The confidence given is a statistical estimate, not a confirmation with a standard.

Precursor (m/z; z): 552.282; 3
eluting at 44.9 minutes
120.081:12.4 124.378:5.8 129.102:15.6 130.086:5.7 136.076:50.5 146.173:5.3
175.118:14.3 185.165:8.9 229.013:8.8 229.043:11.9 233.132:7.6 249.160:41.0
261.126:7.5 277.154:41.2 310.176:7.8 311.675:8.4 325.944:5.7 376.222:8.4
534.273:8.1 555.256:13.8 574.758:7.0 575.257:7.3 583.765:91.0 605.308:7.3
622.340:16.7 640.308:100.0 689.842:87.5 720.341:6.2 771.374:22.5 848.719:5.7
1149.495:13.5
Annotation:
y1: 175.118
y5: 622.340
y5(2+): 311.675
y10(2+): 555.256
y11(2+): 583.765
y12(2+): 640.308
y13(2+): 689.842
y14(2+): 771.374
b2: 277.154
b3: 376.222
y4-NH3: 534.273
y5-NH3: 605.308
y6-NH3: 720.341
y11-NH3: 1149.495
y11-H2O(2+): 574.758
y11-NH3(2+): 575.257
a2: 249.160
imm Y: 136.076
Proposed peptides:
1) LYVIGGSNNDAGYRR (99%)
Formula: C71H111N23O23
Intensity explained: 83%
Source protein: Kelch-like protein 22 (KLHL22, Q53GT1)
Location: 495-509

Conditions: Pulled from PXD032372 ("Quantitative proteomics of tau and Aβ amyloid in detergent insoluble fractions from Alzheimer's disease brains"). Sample origin: Homo sapiens. The sample: material: frontal cortex; clinical group: Alzheimer's disease. Proteins were proteolysed with trypsin. The instrument in this experiment was Orbitrap Eclipse; ions were fragmented by HCD.